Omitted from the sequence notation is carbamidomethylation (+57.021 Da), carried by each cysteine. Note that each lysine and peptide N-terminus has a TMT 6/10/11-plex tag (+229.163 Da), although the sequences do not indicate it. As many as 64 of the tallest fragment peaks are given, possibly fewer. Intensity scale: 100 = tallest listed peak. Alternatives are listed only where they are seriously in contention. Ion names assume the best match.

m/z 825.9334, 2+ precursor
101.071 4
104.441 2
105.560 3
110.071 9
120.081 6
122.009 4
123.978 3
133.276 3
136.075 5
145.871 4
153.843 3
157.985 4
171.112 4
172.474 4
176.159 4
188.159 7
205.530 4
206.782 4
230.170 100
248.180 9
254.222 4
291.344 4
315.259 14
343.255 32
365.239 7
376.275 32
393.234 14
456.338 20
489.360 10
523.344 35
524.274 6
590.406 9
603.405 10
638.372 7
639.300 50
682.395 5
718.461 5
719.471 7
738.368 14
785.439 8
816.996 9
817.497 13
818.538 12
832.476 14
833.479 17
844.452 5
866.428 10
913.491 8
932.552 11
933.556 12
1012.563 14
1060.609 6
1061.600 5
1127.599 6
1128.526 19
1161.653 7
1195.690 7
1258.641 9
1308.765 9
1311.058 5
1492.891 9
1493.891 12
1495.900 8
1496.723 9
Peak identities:
immonium Q: 101.07
immonium F: 120.08
immonium Y: 136.08
whole tag: 230.17
a1: 365.24
y1: 376.28
b1: 393.23
y2: 523.34
b2: 524.27
y3: 638.37
b3: 639.30
b4: 738.37
y4: 785.44
b5: 866.43
y5: 913.49
y6: 1012.56
y7: 1127.60
b7: 1128.53
y8: 1258.64
Plausible peptides:
  YMDVQFDFK | confident
Mods: only the fixed ones
Chemical formula: C72[13C]8H117N13[15N]2O20S
Calculated monoisotopic mass: 1649.8529 Da
Error: -0.4 ppm
Explained intensity: 49%
Backbone bonds with an ion: 8 of 8
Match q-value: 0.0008
Protein match: Myosin IC (MYO1C, A0ABI8ALD7)
Species: Felis catus
Precursor neutral mass: 1649.852 Da
Order taken from the database: none
Likely interfering peptide: LLFNDVQTLK [z=2] - b2 456.34, y2 489.36, y3 590.41, b3 603.41, y4 718.46, b5 832.48

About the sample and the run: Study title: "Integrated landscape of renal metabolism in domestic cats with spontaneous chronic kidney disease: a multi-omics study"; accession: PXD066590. The origin of the sample is Felis catus. Sample details: material: kidney medulla. The peptides result from digestion with trypsin. Mass spectrometer: Orbitrap Fusion Lumos.